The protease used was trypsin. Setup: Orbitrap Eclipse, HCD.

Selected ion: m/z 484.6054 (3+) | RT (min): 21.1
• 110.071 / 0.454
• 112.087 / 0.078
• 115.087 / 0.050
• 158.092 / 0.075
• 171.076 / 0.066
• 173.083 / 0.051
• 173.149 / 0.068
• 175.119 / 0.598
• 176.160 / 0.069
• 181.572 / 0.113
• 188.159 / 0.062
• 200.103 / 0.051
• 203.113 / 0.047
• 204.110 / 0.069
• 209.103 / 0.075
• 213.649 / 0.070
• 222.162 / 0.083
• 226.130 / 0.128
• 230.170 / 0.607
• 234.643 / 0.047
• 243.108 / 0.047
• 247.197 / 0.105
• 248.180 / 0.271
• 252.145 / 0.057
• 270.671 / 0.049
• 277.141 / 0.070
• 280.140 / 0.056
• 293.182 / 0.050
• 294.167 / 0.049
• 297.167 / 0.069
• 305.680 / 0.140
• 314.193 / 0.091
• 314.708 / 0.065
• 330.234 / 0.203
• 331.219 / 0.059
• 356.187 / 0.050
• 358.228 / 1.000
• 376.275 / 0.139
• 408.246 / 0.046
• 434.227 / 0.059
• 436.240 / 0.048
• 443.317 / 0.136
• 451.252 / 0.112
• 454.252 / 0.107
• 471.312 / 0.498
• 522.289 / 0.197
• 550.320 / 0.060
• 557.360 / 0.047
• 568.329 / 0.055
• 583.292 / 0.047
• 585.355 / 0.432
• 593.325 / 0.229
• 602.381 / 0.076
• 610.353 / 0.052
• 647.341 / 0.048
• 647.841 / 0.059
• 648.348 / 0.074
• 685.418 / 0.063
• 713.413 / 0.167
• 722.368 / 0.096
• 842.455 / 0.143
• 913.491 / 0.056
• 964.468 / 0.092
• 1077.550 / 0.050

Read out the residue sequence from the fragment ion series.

The precursor has m/z 484.6054 and charge 3+, which gives a neutral mass of 1450.794 Da.

y ions read from the C-terminal end; the starting point is water plus a proton (19.018):
y1 175.119: +156.101 = R
y2 331.219: +156.100 = R
y ion 610.353: +279.134 = a gap, not read here
Beyond the last y ion, up to the whole peptide (MH+): 841.45 = a gap, not read here

Reading from the N-terminal end, the b series starts at a proton (1.007):
b1 358.228: +357.221 = Q with the terminal +229.16
b2 471.312: +113.084 = L/I
b3 585.355: +114.043 = N
b4 713.413: +128.058 = Q
b5 842.455: +129.042 = E
b6 913.491: +71.036 = A

b 913.491 plus y 331.219 differs from the neutral mass plus two protons by 208.10 = a gap consistent with A + H

These singly charged ions give only part of the sequence: (+229.16)-QLNQEA<gap 208.10>RR. Each L may be isoleucine.

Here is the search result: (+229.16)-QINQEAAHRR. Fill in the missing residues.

The gap of 208.10 is AH, calculated 208.096.
Total: 1450.796 Da calculated, 1450.794 Da from the precursor.

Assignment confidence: 0.99
Interpreted peaks: 110.071 [immonium H], 112.087 [immonium R-NH3], 158.092 [y1-NH3+], 175.119 [y1+], 209.103 [int(AH)], 226.130 [y3-NH3++], 230.170 [cleaved tag], 234.643 [y3++], 243.108 [int(NQ)], 280.140 [int(AAH)], 294.167 [int(HR)], 297.167 [y5-NH3++], 305.680 [y5++], 314.193 [y2-NH3+], 330.234 [a1+], 331.219 [y2+], 358.228 [b1+], 434.227 [y7++], 436.240 [int(AAHR)], 443.317 [a2+], 451.252 [y3-NH3+], 471.312 [b2+], 522.289 [y4-NH3+], 557.360 [a3+], 568.329 [b3-NH3+], 585.355 [b3+], 593.325 [y5-NH3+], 610.353 [y5+], 685.418 [a4+], 713.413 [b4+], 722.368 [y6-NH3+], 842.455 [b5+], 913.491 [b6+], 964.468 [y8-NH3+], 1077.550 [y9-NH3+]